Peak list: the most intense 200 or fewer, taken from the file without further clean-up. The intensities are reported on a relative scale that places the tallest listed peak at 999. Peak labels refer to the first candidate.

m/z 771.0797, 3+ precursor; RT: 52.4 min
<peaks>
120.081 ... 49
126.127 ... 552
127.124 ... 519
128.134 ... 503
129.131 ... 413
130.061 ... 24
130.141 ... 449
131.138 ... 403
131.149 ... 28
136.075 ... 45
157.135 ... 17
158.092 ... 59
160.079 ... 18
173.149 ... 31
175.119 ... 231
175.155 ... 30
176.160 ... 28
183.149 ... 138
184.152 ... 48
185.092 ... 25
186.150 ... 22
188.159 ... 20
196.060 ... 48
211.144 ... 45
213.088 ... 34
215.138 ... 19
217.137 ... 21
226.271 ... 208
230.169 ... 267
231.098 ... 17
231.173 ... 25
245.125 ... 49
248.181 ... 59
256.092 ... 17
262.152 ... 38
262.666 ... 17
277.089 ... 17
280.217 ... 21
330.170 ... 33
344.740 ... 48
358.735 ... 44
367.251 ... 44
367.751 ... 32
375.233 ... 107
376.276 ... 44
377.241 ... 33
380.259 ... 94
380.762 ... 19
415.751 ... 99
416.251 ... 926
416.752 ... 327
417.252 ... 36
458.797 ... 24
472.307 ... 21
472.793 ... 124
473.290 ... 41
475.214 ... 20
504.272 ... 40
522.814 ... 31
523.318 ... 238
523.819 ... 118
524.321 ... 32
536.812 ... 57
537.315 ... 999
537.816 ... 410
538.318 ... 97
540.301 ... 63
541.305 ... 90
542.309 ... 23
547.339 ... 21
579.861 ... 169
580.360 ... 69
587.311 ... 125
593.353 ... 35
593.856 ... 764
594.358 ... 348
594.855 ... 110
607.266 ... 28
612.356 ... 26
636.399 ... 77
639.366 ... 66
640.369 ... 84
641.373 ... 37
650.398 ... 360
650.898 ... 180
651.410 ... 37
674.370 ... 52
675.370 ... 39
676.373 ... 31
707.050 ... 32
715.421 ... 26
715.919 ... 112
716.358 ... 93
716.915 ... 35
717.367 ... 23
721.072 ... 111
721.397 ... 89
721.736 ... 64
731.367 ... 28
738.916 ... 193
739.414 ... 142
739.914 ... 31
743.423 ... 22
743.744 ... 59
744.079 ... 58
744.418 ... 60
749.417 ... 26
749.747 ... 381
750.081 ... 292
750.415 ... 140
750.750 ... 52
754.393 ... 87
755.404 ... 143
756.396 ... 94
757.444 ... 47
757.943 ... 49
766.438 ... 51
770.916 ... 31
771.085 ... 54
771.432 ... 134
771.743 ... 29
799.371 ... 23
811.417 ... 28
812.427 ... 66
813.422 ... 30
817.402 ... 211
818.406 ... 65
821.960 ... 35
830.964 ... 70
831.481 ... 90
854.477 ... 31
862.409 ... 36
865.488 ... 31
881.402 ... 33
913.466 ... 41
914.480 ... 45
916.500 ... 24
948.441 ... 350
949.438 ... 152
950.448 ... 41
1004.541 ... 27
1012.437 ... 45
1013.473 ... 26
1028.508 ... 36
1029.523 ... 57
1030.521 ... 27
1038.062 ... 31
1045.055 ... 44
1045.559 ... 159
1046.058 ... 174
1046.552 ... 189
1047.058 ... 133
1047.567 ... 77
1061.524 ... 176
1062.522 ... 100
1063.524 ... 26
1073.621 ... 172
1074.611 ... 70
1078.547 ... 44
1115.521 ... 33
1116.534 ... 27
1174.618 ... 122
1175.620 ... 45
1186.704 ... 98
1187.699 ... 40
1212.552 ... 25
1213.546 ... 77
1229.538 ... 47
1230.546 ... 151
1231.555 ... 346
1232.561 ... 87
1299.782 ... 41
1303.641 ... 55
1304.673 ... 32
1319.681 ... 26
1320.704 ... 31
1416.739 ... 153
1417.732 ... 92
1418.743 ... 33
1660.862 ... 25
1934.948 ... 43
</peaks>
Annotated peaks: 175.12 y(1), 262.15 y(2), 375.23 y(3), 504.27 y(4), 881.40 y(7), 1012.44 y(8), 358.74 b(2)++, 416.25 b(3)++, 472.79 b(4)++, 1073.62 b(5), 537.32 b(5)++, 1186.70 b(6), 593.86 b(6)++, 1299.78 b(7), 650.40 b(7)++, 715.92 b(8)++, 766.44 b(9)++, 830.96 b(10)++, 158.09 y(1)-NH3, 245.13 y(2)-NH3, 587.31 y(5)-CH4SO, 716.36 y(6)-CH4SO, 817.40 y(7)-CH4SO, 948.44 y(8)-CH4SO, 1061.52 y(9)-CH4SO, 1174.62 y(10)-CH4SO, 1416.74 y(12)-CH4SO, 821.96 b(10)-H2O++, 749.75 precursor-CH4SO+++, 213.09 int TE-H2O, 231.10 int TE, 230.17 whole tag, 126.13 reporter ion, 127.12 reporter ion, 128.13 reporter ion, 129.13 reporter ion, 130.14 reporter ion, 131.14 reporter ion, 131.15 reporter ion, 231.17 whole tag M+1, 416.75 b(3)++ M+1, 417.25 b(3)++ M+2, 537.82 b(5)++ M+1, 538.32 b(5)++ M+2, 594.36 b(6)++ M+1, 594.86 b(6)++ M+2, 650.90 b(7)++ M+1, 717.37 y(6)-CH4SO M+1, 750.08 precursor-CH4SO+++ M+1, 750.42 precursor-CH4SO+++ M+2, 750.75 precursor-CH4SO+++ M+3, 818.41 y(7)-CH4SO M+1, 949.44 y(8)-CH4SO M+1, 950.45 y(8)-CH4SO M+2, 1062.52 y(9)-CH4SO M+1, 1063.52 y(9)-CH4SO M+2, 1175.62 y(10)-CH4SO M+1, 1187.70 b(6) M+1, 1417.73 y(12)-CH4SO M+1, 1418.74 y(12)-CH4SO M+2
Candidate: [TMT6plex]-K[TMT6plex]EDLELIMTEM[Oxidation]EISR
How sure: 99%
Calculated mass: 2310.2217 Da
Precursor mass error: -1.9 ppm
Bonds covered: 13 of 14
Measured neutral mass: 2310.217 Da
Stretches of unproven order: K1-E2

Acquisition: The material is from Homo sapiens. Experimental condition: strain: SaOS-2; material: osteosarcoma cells; tmt mix: MST4 overexpression and empty vector control, three replicates each. The peptides result from digestion with trypsin. Spectra were recorded on Orbitrap Fusion using HCD fragmentation.